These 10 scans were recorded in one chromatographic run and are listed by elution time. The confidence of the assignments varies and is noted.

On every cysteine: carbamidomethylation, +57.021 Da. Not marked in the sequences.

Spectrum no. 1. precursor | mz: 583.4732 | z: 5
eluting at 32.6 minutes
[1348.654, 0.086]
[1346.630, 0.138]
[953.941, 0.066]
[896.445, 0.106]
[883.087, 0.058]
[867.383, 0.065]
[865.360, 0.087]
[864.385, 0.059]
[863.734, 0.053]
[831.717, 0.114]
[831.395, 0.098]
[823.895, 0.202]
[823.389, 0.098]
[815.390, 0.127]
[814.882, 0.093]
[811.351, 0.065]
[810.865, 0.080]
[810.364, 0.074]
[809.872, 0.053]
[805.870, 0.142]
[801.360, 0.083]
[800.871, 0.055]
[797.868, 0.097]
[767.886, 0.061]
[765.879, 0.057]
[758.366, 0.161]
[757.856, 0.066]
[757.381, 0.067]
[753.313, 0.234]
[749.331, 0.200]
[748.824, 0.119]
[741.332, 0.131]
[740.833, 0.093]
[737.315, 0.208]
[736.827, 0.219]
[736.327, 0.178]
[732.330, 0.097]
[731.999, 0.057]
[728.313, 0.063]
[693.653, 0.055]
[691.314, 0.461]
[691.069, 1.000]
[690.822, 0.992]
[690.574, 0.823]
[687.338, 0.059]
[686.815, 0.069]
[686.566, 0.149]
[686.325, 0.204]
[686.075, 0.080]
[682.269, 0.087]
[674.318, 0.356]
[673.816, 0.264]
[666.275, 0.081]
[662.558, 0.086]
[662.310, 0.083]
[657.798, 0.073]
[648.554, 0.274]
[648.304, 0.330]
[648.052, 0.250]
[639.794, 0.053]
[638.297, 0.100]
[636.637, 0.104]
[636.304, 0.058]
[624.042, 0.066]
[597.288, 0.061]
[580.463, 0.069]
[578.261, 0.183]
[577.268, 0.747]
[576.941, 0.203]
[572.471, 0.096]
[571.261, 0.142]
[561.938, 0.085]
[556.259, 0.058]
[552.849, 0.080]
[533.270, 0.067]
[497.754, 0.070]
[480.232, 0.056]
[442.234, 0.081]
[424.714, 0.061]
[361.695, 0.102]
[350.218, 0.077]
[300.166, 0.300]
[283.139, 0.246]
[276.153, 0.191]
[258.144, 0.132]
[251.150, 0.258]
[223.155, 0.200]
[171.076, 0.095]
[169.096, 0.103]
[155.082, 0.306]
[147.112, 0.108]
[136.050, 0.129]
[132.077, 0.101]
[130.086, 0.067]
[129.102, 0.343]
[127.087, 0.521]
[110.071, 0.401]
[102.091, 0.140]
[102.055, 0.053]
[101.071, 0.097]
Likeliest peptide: unknown

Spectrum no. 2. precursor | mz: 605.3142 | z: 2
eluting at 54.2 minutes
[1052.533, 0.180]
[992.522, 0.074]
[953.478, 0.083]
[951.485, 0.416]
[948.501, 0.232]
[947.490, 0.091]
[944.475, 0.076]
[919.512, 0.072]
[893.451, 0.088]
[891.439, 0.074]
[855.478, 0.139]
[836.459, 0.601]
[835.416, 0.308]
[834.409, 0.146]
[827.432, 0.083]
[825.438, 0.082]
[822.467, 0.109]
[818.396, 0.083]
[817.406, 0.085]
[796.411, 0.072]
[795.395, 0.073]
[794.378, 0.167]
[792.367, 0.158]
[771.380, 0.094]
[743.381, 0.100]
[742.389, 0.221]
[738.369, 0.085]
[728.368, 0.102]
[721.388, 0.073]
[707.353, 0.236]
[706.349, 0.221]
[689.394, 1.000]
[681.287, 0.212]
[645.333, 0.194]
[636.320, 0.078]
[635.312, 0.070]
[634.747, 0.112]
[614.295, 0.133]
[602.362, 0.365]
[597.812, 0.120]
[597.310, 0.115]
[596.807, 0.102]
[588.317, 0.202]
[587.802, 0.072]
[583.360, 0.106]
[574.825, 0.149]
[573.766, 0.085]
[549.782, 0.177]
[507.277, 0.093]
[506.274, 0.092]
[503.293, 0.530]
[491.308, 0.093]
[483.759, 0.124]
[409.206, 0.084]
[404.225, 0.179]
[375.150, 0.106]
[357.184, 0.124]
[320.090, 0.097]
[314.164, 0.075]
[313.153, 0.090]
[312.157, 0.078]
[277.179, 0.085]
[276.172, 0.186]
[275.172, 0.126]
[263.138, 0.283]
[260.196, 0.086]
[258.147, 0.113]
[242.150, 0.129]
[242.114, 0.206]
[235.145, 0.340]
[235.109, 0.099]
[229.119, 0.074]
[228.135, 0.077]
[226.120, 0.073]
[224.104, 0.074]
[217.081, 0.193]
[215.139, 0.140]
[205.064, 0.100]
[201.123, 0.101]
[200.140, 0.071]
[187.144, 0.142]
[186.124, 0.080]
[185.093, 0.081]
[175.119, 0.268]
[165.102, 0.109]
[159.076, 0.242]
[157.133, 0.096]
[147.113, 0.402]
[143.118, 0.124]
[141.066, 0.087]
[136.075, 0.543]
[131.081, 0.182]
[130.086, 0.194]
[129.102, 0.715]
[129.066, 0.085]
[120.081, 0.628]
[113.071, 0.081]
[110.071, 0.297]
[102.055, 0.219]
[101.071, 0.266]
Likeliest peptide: VYIQAEAPYR, probability 90%
Modifications: none
Elemental formula: C56H84N14O16
Intensity explained: 17%
What each peak is: y1 175.119 | y4 506.274 | y5 635.312 | y6 706.349 | y7 834.409 | y8 947.490 | b2 263.138 | a2 235.145 | precursor-NH3++ 596.807 | Q immonium 101.071 | E immonium 102.055 | Y immonium 136.075 | precursor-NH3++ isotope 597.310 | precursor-NH3++ 2nd isotope 597.812

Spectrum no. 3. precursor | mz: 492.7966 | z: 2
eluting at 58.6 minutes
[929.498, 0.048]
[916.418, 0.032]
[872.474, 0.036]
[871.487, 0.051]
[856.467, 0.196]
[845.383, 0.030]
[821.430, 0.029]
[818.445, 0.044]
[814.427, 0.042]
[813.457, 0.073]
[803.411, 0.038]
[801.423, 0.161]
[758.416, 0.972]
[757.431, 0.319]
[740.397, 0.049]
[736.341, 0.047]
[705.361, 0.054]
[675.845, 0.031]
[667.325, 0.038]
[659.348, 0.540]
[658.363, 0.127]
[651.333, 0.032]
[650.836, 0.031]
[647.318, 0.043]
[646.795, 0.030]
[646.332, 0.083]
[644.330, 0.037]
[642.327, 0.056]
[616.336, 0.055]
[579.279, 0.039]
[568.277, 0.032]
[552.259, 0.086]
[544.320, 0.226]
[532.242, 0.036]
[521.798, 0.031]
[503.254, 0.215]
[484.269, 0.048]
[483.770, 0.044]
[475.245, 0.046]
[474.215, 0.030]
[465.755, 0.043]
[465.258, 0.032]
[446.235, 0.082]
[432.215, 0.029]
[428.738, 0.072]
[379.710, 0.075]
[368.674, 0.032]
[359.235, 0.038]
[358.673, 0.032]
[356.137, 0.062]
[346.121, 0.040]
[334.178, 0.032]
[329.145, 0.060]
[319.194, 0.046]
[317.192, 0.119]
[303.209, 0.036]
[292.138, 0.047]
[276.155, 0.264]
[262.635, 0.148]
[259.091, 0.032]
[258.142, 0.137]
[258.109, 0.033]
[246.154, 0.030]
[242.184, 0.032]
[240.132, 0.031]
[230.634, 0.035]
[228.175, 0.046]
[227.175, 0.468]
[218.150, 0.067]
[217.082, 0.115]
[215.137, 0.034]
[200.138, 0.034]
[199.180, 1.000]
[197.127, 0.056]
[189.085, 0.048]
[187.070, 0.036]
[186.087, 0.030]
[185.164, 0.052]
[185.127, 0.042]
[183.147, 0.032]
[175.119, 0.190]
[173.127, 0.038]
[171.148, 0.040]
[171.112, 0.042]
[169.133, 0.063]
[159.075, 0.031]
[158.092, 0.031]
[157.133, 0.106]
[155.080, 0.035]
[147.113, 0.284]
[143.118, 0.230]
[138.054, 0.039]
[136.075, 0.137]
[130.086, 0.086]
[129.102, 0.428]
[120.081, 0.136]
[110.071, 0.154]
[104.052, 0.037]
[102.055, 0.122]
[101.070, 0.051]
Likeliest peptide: ILVDRPSGK, probability 80%; other, probability 20%
What each peak is: y1 147.113 | y5 544.320 | y6 659.348 | y7 758.416 | y7++ 379.710 | b2 227.175 | y1-H2O 129.102 | y1-NH3 130.086 | y7-H2O 740.397 | a2 199.180
Probable second peptide in the scan: AM(+15.99)HPVLEELKGQIGEAAR (4+), giving y1 175.119 | y2 246.154 | y3 317.192 | b3 356.137 | y4 446.235 | y5 503.254 | b5 552.259 | y6 616.336 | y8 801.423

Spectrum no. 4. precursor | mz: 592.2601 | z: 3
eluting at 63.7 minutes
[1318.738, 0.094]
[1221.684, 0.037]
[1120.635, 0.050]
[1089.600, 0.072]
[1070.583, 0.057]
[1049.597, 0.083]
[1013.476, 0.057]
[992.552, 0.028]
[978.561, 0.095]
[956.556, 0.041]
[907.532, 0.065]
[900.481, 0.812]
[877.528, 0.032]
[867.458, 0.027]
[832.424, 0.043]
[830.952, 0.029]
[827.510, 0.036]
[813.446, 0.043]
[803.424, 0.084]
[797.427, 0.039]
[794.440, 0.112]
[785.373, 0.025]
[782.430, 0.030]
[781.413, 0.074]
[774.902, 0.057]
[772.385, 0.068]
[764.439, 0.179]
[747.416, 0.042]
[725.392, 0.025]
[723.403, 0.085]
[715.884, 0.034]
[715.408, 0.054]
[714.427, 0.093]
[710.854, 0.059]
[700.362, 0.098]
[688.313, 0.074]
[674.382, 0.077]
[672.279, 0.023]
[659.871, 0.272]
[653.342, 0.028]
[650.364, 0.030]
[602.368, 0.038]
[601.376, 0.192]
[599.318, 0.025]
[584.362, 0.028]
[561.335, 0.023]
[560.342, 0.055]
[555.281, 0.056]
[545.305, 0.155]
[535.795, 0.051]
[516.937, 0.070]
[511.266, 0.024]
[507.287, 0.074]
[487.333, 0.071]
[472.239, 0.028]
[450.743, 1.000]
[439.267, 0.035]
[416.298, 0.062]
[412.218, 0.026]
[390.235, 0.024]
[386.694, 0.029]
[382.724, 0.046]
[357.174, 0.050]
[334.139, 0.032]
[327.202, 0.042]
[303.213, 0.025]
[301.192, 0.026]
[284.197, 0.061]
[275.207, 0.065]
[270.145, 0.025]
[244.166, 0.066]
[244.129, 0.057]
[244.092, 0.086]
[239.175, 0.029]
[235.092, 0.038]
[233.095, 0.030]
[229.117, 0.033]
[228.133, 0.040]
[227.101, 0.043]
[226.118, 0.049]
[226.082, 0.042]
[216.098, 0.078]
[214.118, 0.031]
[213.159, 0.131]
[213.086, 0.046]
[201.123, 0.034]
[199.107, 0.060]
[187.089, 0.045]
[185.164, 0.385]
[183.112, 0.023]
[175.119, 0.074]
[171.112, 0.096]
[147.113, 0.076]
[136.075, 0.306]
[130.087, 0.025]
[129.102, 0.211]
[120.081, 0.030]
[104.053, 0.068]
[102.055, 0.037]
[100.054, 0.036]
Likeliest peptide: MMEYDEYITSDHIK, probability 70%; other, probability 30%
What each peak is: y1 147.113 | y5 599.318 | y6 700.362 | y7 813.446 | y1-H2O 129.102 | y1-NH3 130.087 | a2 235.092 | E immonium 102.055 | M immonium 104.053 | Y immonium 136.075
Probable second peptide in the scan: LNEIIALQNR (2+), giving y1 175.119 | b2 228.133 | b3 357.174 | y6 714.427 | y7 827.510 | y8 956.556

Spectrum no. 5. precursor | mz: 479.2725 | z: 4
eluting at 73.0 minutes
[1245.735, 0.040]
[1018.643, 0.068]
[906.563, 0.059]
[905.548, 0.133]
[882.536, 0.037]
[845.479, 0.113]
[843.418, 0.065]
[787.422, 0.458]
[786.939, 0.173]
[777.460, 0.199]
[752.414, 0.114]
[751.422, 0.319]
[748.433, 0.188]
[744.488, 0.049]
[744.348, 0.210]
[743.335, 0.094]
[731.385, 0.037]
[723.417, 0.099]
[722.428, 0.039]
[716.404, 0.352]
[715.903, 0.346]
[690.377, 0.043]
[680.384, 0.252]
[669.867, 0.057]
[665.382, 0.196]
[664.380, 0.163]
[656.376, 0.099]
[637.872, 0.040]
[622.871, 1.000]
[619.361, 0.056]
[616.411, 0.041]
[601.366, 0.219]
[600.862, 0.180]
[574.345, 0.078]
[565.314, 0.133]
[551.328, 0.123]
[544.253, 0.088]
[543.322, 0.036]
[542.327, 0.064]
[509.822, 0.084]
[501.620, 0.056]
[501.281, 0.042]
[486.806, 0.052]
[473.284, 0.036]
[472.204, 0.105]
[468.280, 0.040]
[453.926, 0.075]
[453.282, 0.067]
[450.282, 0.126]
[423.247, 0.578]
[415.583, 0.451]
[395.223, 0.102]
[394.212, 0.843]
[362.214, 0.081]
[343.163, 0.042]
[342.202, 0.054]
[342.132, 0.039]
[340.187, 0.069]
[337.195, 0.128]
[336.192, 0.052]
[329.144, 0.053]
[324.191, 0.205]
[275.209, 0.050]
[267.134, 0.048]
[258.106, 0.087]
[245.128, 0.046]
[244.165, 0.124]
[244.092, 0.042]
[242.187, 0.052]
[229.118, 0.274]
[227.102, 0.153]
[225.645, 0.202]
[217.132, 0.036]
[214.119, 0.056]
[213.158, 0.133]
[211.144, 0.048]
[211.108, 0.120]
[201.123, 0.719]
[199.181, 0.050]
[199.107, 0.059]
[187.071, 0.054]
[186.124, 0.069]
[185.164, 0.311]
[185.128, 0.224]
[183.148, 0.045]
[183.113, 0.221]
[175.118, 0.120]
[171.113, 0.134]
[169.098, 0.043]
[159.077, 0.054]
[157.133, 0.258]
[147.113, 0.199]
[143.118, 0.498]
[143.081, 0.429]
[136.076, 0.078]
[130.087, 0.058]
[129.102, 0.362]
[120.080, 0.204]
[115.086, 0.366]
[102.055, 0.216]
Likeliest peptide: EVLAAADPELKIVDFKR, probability 95%
Modifications: none
Elemental formula: C87H144N22O26
Intensity explained: 42%
What each peak is: y1 175.118 | y3 450.282 | y3++ 225.645 | y4 565.314 | y5 664.380 | y6 777.460 | y7 905.548 | y7++ 453.282 | y8 1018.643 | y8++ 509.822 | y9++ 574.345 | y10++ 622.871 | y10+++ 415.583 | y11++ 680.384 | y11+++ 453.926 | y12++ 715.903 | y13++ 751.422 | y13+++ 501.281 | y14++ 786.939 | b2 229.118 | b3 342.202 | y3-NH3++ 217.132 | b2-H2O 211.108 | b3-H2O 324.191 | a1 102.055 | a2 201.123 | int AAA 214.119 | int AAD 258.106 | int AAAD 329.144 | int PEL 340.187 | int DPE 342.132 | int PELK 468.280 | F immonium 120.080 | y12++ isotope 716.404

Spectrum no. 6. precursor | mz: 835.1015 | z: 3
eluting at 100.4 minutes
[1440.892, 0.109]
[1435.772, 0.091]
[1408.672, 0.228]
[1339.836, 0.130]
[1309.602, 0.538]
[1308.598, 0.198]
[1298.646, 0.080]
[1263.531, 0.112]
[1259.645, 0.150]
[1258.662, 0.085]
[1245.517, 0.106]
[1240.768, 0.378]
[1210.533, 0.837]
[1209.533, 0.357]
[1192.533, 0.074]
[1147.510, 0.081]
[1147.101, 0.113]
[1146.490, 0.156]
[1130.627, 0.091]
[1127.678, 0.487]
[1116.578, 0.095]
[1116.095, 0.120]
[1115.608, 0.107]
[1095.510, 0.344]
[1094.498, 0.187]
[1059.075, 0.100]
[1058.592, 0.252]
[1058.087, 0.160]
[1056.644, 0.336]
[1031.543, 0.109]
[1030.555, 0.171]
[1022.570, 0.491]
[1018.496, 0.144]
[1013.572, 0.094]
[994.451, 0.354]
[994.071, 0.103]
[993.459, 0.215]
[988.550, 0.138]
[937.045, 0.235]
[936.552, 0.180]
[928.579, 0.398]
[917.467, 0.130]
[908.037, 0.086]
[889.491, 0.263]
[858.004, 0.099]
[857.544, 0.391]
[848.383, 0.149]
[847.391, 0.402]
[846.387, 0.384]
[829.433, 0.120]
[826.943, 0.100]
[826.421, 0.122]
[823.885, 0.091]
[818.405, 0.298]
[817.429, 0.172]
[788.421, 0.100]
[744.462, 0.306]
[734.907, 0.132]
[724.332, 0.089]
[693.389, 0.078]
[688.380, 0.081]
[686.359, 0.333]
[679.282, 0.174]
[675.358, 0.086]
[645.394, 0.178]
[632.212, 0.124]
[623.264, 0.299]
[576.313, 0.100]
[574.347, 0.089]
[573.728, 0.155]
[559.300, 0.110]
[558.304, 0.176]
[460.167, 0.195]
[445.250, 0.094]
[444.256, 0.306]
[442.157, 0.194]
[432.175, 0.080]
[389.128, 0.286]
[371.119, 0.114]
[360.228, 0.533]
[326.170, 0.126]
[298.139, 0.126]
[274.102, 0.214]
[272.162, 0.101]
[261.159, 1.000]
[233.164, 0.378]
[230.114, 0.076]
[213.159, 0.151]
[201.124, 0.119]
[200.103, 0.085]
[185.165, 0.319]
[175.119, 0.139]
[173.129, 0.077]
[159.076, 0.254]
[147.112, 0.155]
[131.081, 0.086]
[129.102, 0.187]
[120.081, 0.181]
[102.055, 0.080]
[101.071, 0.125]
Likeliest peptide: no peptide assigned
A peptide near this m/z would explain some peaks: LFVVDTFCGANPATR (2+), giving y1 175.119 | b2 261.159 | b3 360.228 | y4 444.256 | y7 686.359 | y8 846.387 | y9 993.459 | y10 1094.498 | y11 1209.533 | y12 1308.598

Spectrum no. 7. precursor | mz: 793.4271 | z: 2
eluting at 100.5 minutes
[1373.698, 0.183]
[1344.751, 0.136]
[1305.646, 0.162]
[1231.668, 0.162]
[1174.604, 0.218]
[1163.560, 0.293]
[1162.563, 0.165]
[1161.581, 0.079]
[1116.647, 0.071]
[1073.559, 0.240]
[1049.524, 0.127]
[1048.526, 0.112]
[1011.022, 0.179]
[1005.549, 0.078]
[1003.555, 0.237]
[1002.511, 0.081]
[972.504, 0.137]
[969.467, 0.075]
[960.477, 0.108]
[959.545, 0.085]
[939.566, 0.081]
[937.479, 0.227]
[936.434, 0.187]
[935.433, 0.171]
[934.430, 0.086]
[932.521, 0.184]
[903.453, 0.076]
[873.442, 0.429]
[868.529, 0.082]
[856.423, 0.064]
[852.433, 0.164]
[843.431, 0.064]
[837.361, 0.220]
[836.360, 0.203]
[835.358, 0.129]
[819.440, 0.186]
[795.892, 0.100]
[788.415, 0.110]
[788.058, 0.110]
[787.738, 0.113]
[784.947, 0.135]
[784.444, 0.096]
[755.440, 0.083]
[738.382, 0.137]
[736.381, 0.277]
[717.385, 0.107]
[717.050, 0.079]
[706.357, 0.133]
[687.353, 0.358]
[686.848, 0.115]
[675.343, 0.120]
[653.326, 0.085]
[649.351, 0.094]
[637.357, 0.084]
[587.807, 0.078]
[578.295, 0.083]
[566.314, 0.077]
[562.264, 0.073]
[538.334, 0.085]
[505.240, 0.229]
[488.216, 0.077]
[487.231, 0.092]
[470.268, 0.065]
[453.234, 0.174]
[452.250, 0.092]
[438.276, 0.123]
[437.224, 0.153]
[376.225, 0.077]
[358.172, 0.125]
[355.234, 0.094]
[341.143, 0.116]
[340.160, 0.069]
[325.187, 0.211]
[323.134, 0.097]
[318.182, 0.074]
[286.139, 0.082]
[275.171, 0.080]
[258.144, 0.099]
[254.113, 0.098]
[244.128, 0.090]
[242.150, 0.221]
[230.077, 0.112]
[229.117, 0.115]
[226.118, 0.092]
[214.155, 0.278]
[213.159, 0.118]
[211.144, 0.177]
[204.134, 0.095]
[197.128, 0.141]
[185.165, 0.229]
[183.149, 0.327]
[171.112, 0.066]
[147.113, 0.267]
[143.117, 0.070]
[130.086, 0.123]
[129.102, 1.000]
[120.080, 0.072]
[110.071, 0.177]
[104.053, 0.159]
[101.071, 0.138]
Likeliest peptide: no reliable match

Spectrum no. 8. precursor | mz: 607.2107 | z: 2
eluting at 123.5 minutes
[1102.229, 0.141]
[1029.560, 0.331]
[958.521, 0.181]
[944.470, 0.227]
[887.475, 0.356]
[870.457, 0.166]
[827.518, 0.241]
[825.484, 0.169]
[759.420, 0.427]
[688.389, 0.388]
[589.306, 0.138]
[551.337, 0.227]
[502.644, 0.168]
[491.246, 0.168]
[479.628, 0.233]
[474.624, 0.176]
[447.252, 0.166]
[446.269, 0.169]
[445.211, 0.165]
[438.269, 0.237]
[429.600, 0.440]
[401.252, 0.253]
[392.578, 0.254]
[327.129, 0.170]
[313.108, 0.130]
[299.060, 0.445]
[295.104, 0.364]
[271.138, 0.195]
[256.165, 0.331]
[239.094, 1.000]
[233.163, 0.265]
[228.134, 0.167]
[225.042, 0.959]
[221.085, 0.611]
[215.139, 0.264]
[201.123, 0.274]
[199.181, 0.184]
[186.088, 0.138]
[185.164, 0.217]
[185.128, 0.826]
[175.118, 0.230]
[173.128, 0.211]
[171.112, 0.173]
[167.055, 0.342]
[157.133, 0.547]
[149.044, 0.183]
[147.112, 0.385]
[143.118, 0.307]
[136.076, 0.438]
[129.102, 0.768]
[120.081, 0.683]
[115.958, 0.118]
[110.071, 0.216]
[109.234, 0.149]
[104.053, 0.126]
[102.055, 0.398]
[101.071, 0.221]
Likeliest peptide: no reliable match
A peptide near this m/z would explain some peaks: LAAAQAAIEDLK (2+), giving y1 147.112 | b2 185.128 | b3 256.165 | y6 688.389 | y7 759.420 | y9 958.521 | y10 1029.560

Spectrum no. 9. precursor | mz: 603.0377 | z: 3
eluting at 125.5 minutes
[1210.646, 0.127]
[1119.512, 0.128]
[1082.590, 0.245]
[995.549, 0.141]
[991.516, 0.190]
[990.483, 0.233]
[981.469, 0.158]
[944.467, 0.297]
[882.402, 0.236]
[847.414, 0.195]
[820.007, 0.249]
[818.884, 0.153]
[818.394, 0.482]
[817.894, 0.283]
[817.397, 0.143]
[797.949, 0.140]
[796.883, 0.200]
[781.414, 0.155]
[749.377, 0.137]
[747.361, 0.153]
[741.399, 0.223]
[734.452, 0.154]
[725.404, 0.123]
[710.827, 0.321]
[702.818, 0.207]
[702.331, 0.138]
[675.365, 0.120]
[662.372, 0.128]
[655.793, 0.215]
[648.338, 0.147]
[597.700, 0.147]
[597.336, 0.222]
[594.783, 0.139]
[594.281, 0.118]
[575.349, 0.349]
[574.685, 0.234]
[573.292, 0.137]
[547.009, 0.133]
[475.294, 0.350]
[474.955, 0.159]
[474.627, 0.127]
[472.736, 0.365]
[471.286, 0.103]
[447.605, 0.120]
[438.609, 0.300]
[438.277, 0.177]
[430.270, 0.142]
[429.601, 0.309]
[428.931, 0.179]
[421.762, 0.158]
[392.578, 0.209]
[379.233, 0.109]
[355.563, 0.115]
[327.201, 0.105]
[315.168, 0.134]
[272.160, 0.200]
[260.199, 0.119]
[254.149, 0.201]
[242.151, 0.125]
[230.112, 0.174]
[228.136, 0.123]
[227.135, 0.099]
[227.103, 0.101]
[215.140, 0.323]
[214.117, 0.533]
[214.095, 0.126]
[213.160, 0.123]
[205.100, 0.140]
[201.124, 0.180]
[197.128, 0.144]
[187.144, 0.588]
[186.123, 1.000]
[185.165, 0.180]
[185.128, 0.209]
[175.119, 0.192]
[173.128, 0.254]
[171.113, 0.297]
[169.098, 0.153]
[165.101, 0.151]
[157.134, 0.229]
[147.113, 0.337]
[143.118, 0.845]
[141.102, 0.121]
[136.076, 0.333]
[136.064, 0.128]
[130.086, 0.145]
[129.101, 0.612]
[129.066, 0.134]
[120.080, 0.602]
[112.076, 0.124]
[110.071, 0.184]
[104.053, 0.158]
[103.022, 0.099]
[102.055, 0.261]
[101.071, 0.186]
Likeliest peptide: unknown

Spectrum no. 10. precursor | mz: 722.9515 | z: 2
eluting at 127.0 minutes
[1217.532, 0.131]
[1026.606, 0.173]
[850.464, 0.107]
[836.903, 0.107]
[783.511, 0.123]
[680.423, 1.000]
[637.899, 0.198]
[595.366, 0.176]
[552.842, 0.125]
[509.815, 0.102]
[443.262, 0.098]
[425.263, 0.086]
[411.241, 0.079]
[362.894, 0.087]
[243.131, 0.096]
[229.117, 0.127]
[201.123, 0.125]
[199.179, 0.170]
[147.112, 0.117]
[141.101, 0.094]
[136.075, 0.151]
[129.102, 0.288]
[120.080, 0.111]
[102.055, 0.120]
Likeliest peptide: not identified

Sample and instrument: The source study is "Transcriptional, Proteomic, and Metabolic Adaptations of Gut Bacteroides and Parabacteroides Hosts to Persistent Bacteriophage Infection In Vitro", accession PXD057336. Proteolysis was carried out with trypsin. Spectra were recorded on Orbitrap Exploris 480 using HCD fragmentation.